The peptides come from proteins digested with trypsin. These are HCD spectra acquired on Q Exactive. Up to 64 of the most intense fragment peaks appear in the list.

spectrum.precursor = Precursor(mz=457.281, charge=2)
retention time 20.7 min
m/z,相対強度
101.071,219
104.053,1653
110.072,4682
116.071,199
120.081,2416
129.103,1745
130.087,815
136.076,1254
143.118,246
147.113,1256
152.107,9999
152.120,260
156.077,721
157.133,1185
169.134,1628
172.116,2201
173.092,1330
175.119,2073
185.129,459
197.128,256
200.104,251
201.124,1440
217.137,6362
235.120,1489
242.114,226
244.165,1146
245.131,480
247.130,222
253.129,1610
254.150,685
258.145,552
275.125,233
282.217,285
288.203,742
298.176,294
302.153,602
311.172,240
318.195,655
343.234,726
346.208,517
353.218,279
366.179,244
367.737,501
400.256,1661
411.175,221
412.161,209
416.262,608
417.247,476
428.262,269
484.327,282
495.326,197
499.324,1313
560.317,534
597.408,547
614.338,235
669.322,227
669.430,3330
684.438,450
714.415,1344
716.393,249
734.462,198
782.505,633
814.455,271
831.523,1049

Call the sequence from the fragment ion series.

The precursor's neutral mass is 912.547 Da, given m/z 457.281 and charge 2+.

y series | from C-terminus | start H2O + H+ (19.018):
y1 147.113: +128.095 = K
y 343.234: +196.121 = possibly P + V
y 400.256: +57.022 = G
y 499.324: +99.068 = V
y 669.430: +170.106 = possibly A + V, or G + L/I
Remainder from the last y ion to MH+: 244.12 = possibly F + P, or L/I + M

Reading from the N-terminal end, the b series starts at a proton (1.007):
b2 245.131: +244.124 = possibly F + P, or L/I + M
b3 302.153: +57.022 = G

The complement of y 499.324 lies 113.08 from b 302.153: L/I

Combined: <244.124>GLVG<196.121>K. These steps give only the mass of each gap. Each L may be isoleucine.

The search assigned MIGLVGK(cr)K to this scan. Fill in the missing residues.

- MI: calculated 244.125, observed 244.124
- K(cr): calculated 196.121, observed 196.121
Calculated mass 912.547 Da; observed 912.547 Da.

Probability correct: 99%
Fragment ions: imm. M = 104.053; y1-H2O = 129.103; y1-NH3 = 130.087; y1 = 147.113; a2 = 217.137; b2 = 245.131; b3 = 302.153; y2 = 343.234; int(VGK(cr)) = 353.218; y3 = 400.256; y4 = 499.324; y6 = 669.430